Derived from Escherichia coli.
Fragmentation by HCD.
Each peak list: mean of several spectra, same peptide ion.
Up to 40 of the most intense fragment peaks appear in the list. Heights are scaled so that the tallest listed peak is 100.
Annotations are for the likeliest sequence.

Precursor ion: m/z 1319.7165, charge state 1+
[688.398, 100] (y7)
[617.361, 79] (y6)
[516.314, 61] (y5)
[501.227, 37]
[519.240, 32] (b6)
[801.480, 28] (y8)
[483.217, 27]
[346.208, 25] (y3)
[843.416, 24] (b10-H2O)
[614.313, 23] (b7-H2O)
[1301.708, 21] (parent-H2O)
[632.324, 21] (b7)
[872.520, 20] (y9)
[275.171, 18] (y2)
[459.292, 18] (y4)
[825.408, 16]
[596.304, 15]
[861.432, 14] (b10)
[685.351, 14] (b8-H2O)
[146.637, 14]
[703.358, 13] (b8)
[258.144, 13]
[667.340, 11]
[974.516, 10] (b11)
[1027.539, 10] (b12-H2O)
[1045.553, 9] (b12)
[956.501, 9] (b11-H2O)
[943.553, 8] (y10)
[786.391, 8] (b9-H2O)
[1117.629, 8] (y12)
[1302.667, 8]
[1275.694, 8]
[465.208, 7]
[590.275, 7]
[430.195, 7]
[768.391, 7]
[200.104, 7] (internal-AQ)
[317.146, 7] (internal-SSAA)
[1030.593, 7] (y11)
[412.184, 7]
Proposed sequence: TTSSAAIATGLAQK
Match confidence: firm, 99%
Elemental formula: C55H98N16O21
Theoretical neutral mass: 1318.7092 Da
Matched intensity: 76%
Source protein: Septum site-determining protein MinD (minD, P0AEZ3)
Residues: 17-30
Protein's organism: Escherichia coli